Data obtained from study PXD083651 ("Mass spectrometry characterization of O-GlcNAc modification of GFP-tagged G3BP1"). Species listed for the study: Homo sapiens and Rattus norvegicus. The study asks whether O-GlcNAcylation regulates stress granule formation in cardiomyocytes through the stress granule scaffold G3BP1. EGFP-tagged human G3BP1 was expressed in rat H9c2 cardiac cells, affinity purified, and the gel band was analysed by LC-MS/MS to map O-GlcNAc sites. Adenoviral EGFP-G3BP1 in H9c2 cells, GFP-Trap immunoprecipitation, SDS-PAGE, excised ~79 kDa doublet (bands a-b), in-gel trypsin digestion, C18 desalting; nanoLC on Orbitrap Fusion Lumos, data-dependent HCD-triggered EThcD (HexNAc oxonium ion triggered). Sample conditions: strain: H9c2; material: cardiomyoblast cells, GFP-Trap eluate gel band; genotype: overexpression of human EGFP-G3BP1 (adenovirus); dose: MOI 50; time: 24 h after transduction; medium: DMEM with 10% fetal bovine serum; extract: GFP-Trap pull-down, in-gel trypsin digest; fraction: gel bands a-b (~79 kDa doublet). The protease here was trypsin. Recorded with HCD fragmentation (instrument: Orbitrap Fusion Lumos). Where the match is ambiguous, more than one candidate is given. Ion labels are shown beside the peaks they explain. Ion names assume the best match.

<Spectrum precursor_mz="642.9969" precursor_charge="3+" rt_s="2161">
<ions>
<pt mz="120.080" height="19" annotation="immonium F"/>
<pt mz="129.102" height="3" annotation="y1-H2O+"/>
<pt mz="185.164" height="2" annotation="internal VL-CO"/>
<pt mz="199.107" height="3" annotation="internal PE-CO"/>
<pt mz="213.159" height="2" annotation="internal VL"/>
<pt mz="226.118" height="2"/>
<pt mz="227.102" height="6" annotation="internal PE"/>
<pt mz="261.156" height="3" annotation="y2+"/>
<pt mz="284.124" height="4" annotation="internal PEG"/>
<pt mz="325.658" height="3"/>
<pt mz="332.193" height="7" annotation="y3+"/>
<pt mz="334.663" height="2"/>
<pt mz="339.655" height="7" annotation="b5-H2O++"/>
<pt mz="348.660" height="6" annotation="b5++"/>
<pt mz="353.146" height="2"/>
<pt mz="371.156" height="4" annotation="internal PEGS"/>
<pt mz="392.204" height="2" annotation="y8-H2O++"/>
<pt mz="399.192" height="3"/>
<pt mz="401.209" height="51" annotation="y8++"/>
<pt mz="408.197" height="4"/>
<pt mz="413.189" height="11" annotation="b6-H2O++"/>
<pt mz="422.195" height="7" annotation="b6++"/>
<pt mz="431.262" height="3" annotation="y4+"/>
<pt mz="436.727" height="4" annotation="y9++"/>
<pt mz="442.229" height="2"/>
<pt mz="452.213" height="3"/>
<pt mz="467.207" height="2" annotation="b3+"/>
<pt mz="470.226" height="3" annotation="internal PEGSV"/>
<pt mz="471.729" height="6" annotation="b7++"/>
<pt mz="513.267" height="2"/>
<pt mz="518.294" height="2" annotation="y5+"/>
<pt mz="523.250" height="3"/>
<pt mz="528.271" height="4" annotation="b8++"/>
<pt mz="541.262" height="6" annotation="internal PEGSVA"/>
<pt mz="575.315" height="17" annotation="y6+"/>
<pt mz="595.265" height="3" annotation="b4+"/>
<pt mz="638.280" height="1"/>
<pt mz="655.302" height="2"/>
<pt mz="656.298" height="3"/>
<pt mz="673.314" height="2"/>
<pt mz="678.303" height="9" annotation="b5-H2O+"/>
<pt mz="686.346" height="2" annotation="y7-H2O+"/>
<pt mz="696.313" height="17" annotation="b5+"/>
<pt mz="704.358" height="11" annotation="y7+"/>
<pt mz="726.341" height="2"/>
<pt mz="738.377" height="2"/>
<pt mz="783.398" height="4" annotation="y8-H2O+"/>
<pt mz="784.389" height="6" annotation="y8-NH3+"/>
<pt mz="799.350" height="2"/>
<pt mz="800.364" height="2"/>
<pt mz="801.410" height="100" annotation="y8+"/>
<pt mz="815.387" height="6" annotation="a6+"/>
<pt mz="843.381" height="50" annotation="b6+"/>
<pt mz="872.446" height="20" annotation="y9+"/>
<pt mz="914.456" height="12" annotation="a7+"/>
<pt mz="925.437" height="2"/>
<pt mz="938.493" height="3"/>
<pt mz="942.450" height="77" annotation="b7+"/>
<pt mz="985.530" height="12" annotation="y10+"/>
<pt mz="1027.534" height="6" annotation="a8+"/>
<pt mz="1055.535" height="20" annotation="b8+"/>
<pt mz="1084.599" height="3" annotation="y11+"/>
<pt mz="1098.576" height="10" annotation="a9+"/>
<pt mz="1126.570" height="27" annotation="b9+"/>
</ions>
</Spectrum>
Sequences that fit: {"RFM[Dioxidation]QTFVLAPEGSVANK": 0.85, "another sequence or form": 0.15}
Precursor mass error: +1.0 ppm; Intensity explained: 93%; Cleavages seen: 13 of 16; Neutral mass: 1925.969 Da